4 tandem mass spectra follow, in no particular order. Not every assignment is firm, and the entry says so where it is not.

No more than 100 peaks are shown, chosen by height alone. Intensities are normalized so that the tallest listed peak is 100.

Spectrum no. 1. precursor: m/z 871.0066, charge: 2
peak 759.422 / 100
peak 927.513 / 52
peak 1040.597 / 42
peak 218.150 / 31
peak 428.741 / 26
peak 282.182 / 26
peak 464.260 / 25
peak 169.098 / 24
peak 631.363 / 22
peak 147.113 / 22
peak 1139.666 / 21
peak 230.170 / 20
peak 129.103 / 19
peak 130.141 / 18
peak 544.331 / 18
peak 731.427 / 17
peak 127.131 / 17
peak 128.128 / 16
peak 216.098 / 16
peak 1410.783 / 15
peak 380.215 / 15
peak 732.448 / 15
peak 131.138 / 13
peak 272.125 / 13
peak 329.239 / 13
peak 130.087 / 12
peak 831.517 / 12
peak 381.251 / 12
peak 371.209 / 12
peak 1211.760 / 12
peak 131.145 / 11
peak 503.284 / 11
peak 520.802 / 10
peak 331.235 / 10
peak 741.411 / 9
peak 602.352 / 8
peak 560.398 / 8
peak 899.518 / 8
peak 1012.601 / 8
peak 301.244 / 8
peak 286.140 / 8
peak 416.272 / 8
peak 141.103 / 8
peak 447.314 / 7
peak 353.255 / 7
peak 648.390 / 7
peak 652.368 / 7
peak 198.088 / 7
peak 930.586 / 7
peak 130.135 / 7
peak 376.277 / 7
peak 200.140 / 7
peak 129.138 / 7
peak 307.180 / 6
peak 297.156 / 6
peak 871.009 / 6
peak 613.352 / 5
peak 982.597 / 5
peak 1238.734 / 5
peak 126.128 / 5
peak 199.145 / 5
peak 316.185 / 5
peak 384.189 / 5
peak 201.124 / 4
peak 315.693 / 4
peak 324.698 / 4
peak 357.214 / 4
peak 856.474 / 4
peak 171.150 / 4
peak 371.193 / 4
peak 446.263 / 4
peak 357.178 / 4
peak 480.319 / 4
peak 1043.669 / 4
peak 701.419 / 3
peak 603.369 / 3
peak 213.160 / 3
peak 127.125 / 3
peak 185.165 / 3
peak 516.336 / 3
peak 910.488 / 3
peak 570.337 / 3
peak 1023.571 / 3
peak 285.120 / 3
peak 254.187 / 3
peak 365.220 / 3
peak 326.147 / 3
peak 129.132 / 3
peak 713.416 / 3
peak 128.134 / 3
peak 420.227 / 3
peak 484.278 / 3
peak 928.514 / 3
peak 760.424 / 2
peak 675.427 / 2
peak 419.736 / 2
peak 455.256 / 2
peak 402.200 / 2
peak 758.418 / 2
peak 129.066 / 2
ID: VSQSQPALVVGDIAK(+229.16) [probable, 90%]
Marked peaks: [(126.128, "tag reporter"), (127.125, "tag reporter"), (127.131, "tag reporter"), (128.128, "tag reporter"), (128.134, "tag reporter"), (129.132, "tag reporter"), (129.138, "tag reporter"), (130.135, "tag reporter"), (130.141, "tag reporter"), (131.138, "tag reporter"), (131.145, "tag reporter"), (169.098, "b2-H2O"), (230.170, "intact tag"), (297.156, "b3-H2O"), (376.277, "y1"), (384.189, "b4-H2O"), (402.200, "b4"), (447.314, "y2"), (560.398, "y3"), (675.427, "y4"), (732.448, "y5"), (831.517, "y6"), (871.009, "precursor 2+"), (930.586, "y7"), (1043.669, "y8"), (1211.760, "y10")]

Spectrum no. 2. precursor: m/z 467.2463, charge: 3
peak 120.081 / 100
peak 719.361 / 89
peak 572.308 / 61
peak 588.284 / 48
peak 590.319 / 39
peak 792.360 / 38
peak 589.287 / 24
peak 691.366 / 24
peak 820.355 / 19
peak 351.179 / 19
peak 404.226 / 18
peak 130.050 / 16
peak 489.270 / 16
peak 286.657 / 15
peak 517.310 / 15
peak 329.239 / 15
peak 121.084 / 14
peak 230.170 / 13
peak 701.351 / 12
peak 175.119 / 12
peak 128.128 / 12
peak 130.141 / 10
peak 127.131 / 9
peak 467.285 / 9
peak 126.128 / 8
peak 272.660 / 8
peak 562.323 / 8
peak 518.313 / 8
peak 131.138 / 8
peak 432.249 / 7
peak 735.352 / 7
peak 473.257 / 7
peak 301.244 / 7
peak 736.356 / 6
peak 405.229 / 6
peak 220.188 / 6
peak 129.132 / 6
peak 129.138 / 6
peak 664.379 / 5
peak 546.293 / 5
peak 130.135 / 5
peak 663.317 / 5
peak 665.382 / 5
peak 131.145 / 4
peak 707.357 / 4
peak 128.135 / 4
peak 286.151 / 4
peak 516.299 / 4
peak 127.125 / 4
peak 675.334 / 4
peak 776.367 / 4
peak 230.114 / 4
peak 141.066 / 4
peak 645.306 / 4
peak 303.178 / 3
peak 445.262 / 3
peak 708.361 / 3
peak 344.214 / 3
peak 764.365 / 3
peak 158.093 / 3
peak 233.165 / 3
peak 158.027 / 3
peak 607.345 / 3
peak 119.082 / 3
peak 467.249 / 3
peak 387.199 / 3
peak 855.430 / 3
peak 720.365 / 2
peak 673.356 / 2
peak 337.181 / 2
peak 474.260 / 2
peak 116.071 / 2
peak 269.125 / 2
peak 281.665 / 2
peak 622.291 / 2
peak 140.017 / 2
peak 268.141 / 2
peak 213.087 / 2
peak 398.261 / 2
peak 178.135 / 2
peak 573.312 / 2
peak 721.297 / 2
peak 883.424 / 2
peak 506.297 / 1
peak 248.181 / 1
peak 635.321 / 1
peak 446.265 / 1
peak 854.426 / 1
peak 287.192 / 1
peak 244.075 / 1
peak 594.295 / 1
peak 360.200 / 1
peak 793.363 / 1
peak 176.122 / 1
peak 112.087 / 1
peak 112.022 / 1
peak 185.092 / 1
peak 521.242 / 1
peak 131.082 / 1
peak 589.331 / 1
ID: (+229.16)-GGEDFFITQR isolated at M+1 [secure, 99%]
Marked peaks: [(112.087, "Imm-R-NH3"), (120.081, "Imm-F"), (121.084, "Imm-F isotope"), (126.128, "tag reporter"), (127.125, "tag reporter"), (127.131, "tag reporter"), (128.128, "tag reporter"), (128.135, "tag reporter"), (129.132, "tag reporter"), (129.138, "tag reporter"), (130.135, "tag reporter"), (130.141, "tag reporter"), (131.138, "tag reporter"), (131.145, "tag reporter"), (158.093, "y1-NH3"), (175.119, "y1"), (176.122, "y1 isotope"), (230.170, "intact tag"), (286.151, "y2-NH3"), (287.192, "b1"), (303.178, "y2"), (344.214, "b2"), (387.199, "y3-NH3"), (404.226, "y3"), (405.229, "y3 isotope"), (445.262, "a3"), (446.265, "a3 isotope"), (473.257, "b3"), (474.260, "b3 isotope"), (517.310, "y4"), (518.313, "y4 isotope"), (588.284, "b4"), (589.287, "b4 isotope"), (664.379, "y5"), (665.382, "y5 isotope"), (707.357, "a5"), (708.361, "a5 isotope"), (735.352, "b5"), (736.356, "b5 isotope")]

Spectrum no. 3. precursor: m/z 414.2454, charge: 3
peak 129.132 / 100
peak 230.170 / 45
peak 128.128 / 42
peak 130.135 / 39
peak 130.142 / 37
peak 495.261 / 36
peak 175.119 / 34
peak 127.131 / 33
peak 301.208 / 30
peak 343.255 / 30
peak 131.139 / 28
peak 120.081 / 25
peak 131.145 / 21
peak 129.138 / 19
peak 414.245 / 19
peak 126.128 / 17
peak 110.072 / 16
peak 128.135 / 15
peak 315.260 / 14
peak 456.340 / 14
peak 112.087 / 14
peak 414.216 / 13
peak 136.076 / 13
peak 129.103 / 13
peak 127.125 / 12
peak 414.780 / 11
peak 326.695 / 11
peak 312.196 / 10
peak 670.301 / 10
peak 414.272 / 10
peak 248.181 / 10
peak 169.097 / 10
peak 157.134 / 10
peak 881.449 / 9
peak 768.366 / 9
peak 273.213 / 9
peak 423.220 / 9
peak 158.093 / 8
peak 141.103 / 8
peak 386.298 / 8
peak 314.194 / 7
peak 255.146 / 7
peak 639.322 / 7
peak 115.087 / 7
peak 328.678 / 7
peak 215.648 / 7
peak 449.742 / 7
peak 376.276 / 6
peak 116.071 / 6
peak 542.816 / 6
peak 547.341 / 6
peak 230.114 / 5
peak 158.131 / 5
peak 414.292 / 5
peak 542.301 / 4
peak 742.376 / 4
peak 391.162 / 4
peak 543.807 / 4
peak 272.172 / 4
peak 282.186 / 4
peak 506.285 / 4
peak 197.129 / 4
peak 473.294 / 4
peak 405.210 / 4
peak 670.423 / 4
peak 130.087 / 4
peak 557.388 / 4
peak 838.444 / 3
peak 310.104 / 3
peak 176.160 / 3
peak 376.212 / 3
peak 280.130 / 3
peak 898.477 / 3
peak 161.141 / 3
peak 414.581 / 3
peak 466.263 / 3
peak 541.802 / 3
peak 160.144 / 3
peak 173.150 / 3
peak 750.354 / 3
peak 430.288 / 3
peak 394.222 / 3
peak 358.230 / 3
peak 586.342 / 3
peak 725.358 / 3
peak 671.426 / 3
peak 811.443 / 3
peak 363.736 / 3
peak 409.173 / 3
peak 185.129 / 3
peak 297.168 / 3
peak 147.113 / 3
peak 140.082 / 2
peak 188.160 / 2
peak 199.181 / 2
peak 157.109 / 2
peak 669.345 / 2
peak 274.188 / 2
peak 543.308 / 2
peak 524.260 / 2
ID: (+229.16)-LLED(-18.01)EVRR [probable, 85%]
Marked peaks: [(112.087, "Imm-R-NH3"), (126.128, "tag reporter"), (127.125, "tag reporter"), (127.131, "tag reporter"), (128.128, "tag reporter"), (128.135, "tag reporter"), (129.132, "tag reporter"), (129.138, "tag reporter"), (130.135, "tag reporter"), (130.142, "tag reporter"), (131.139, "tag reporter"), (131.145, "tag reporter"), (157.109, "y1-H2O"), (158.093, "y1-NH3"), (175.119, "y1"), (215.648, "y3 2+"), (230.170, "intact tag"), (314.194, "y2-NH3"), (315.260, "a1"), (328.678, "y5 2+"), (343.255, "b1"), (414.245, "precursor 3+"), (414.581, "precursor 3+ isotope"), (430.288, "y3"), (449.742, "y7 2+"), (456.340, "b2"), (542.301, "y4-NH3"), (543.308, "y4-NH3 isotope"), (557.388, "a3"), (639.322, "y5-NH3"), (768.366, "y6-NH3"), (811.443, "b5"), (881.449, "y7-NH3"), (898.477, "y7")]

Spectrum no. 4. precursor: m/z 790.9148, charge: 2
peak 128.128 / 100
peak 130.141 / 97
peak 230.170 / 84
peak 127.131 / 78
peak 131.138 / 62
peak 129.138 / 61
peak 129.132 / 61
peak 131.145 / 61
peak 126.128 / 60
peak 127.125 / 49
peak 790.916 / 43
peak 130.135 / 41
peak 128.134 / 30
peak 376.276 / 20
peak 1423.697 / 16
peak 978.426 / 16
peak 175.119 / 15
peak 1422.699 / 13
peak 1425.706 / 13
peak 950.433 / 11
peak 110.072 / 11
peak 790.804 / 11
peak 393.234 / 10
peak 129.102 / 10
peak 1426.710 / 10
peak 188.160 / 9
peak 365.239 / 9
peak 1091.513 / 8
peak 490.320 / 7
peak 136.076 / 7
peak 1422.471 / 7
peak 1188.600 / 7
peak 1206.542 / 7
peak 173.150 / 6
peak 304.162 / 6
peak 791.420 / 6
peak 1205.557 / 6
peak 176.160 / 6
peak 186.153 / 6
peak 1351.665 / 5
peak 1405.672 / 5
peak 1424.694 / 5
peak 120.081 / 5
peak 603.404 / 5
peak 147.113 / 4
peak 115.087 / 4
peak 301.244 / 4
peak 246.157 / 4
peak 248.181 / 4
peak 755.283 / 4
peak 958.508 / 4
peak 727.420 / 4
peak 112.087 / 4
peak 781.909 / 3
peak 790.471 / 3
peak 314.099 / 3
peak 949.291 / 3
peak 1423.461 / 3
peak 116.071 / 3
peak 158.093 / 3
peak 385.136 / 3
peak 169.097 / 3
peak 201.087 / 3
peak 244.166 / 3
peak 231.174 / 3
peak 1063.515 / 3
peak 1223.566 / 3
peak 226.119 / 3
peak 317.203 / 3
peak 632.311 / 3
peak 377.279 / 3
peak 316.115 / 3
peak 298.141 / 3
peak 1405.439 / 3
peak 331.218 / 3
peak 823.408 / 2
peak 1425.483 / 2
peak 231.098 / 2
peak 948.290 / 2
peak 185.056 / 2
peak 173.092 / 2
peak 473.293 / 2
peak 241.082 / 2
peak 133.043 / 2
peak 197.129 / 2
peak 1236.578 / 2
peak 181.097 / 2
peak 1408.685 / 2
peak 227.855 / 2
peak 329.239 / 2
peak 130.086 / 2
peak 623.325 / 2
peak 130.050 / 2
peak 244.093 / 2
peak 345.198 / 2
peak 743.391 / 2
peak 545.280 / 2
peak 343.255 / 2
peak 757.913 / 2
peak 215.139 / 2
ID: (+229.16)-YTED(-18.01)EELNK(+229.16) [favoured, 70%]; or (+229.16)-YTEDE(-18.01)ELNK(+229.16) [outside chance, 10%]; or (+229.16)-YTEDEE(-18.01)LNK(+229.16) [outside chance, 10%]
Same sequence; the site is what is uncertain.
Marked peaks under the best match: [(126.128, "tag reporter"), (127.125, "tag reporter"), (127.131, "tag reporter"), (128.128, "tag reporter"), (128.134, "tag reporter"), (129.132, "tag reporter"), (129.138, "tag reporter"), (130.135, "tag reporter"), (130.141, "tag reporter"), (131.138, "tag reporter"), (131.145, "tag reporter"), (136.076, "Imm-Y"), (230.170, "intact tag"), (231.174, "intact tag isotope"), (365.239, "a1"), (376.276, "y1"), (377.279, "y1 isotope"), (393.234, "b1"), (473.293, "y2-NH3"), (490.320, "y2"), (603.404, "y3"), (623.325, "b3"), (781.909, "precursor-H2O 2+"), (790.916, "precursor 2+"), (791.420, "precursor 2+ isotope"), (950.433, "a6"), (958.508, "y6"), (978.426, "b6"), (1063.515, "a7"), (1091.513, "b7"), (1188.600, "y8"), (1205.557, "b8")]

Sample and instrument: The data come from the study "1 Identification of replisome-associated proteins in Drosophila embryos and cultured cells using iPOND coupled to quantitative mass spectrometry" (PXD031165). The sample was prepared from Drosophila melanogaster. Sample details: extract: iPOND streptavidin pull-down of EdU-labelled nascent chromatin; multiplexed conditions: EdU pulse and thymidine chase replicates. Protein digestion was performed with trypsin. These are HCD spectra.